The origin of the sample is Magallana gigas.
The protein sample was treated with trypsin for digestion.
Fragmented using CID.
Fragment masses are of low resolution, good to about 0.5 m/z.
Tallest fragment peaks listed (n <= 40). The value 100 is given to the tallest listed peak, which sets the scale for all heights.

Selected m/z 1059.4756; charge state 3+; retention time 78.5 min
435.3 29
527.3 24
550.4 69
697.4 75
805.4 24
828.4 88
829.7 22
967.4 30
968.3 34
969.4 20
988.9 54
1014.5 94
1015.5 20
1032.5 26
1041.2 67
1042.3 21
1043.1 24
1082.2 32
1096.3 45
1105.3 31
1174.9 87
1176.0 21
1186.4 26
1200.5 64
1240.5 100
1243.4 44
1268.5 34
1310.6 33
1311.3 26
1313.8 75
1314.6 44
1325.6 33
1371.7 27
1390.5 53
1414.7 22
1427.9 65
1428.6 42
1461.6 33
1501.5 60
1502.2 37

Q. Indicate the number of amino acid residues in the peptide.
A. The peptide is 26 residues long.

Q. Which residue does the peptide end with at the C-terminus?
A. Arginine, written R.

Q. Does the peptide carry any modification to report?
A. None.

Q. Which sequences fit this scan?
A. LNEAVDYYQFFADADDVDAWMFDIFR, 0.99

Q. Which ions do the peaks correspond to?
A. 1240.5 -> b21^2 | 1014.5 -> y7 | 828.4 -> y6 | 1174.9 -> b20^2 | 697.4 -> y5 | 1313.8 -> b22^2 | 550.4 -> y4 | 1041.2 -> y17^2 | 1427.9 -> b24^2 | 1200.5 -> y9 | 1501.5 -> b25^2 | 988.9 -> b17^2 | 1390.5 -> b11 | 1096.3 -> b9 | 1243.4 -> b10 | 1268.5 -> y20^2 | 968.3 -> b8 | 1325.6 -> y21^2 | 1461.6 -> b12 | 1082.2 -> b19^2 | 1105.3 -> y18^2 | 967.4 -> y16^2 | 435.3 -> y3 | 1371.7 -> b23^2 | 1186.4 -> y19^2 | 527.3 -> b5 | 805.4 -> b7 | 1414.7 -> y11 | 969.4 -> b8 iso1 | 1015.5 -> y7 iso1

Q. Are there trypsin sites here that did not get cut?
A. None present.

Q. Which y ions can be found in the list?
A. y3, y4, y5, y6, y7, y9, y11, y16, y17, y18, y19, y20 and y21.

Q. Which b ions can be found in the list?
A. b5, b7, b8, b9, b10, b11, b12, b17, b19, b20, b21, b22, b23, b24 and b25.